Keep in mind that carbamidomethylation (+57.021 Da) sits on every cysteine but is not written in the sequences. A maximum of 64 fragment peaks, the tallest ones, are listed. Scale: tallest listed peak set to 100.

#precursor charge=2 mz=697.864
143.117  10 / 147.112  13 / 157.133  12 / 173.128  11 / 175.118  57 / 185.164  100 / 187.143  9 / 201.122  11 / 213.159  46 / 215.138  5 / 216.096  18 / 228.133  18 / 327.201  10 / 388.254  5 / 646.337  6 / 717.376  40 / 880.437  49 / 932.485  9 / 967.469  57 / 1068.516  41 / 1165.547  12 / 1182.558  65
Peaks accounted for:
185.164	a2
1182.558	y11
967.469	y9
880.437	y8
213.159	b2
1068.516	y10
717.376	y7
228.133	internal LN
216.096	internal NT
147.112	y1
327.201	b3
646.337	y6
388.254	y4
Candidates:
1) VLNTSYAEEAGLK 0.99
PTMs: none | Share of listed intensity explained: 77% | Bond coverage: 8 of 12 | Measured neutral mass: 1393.713 Da

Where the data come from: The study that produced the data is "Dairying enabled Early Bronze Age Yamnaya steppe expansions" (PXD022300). Recorded for this sample: organism: Homo sapiens; material: dental calculus (ancient). Protease: trypsin. These spectra were measured on Q Exactive HF.